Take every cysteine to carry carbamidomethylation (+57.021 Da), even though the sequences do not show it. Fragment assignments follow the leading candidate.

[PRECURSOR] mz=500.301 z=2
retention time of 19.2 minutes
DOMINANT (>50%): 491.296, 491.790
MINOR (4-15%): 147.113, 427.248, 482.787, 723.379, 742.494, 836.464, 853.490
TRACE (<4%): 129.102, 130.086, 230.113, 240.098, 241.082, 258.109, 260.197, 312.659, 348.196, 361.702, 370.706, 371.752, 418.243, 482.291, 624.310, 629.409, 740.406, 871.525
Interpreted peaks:
m/z 491.790: precursor-17(2+)
m/z 491.296: precursor-18(2+)
m/z 147.113: y1
m/z 742.494: y6
m/z 853.490: b7
m/z 836.464: b7-17
m/z 427.248: b7(2+)
m/z 723.379: b6-17
m/z 129.102: y1-18
m/z 740.406: b6
m/z 418.243: b7-18(2+)
m/z 260.197: y2
m/z 258.109: b2
m/z 130.086: y1-17
m/z 370.706: b6(2+)
m/z 629.409: y5
m/z 624.310: b5-17
m/z 230.113: a2
m/z 361.702: b6-18(2+)
m/z 371.752: y6(2+)
m/z 312.659: b5-17(2+)
m/z 241.082: b2-17
m/z 240.098: b2-18
Plausible peptides:
* QELNRVIK, probability 98%
PTMs: none | Elemental formula: C43H78N14O13 | Monoisotopic mass: 998.5873 Da | Share of listed intensity explained: 95% | Bonds covered: 4 of 7 | Residues the ladder does not order: Q1-E2, N4-V6

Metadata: Conditions of this sample: run type: standard. Fragmentation | HCD. The peptides are synthetic standards.